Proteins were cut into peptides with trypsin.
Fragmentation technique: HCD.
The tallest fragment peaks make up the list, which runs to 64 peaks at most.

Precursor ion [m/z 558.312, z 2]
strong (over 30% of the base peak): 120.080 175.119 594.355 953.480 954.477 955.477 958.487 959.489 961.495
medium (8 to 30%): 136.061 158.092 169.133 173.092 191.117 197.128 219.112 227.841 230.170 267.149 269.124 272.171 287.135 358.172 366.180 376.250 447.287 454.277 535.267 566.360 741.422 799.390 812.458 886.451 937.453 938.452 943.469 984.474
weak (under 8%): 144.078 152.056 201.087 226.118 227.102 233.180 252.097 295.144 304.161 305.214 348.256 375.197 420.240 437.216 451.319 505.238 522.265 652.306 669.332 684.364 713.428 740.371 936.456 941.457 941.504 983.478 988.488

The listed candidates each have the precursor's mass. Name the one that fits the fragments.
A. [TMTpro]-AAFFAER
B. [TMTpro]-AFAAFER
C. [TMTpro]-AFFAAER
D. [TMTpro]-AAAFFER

Candidate A. Matches among the b and y ions: 12 for A, 8 for B, 8 for C and 8 for D.

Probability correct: 99%
Peak annotations: 120.080 -> Imm-F, 158.092 -> y1-NH3, 175.119 -> y1, 287.135 -> y2-NH3, 304.161 -> y2, 305.214 -> whole tag, 348.256 -> a1, 358.172 -> y3-NH3, 366.180 -> AFF internal, 375.197 -> y3, 376.250 -> b1, 437.216 -> AFFA internal, 447.287 -> b2, 505.238 -> y4-NH3, 522.265 -> y4, 566.360 -> a3, 594.355 -> b3, 652.306 -> y5-NH3, 669.332 -> y5, 713.428 -> a4, 740.371 -> y6, 741.422 -> b4, 812.458 -> b5, 941.504 -> b6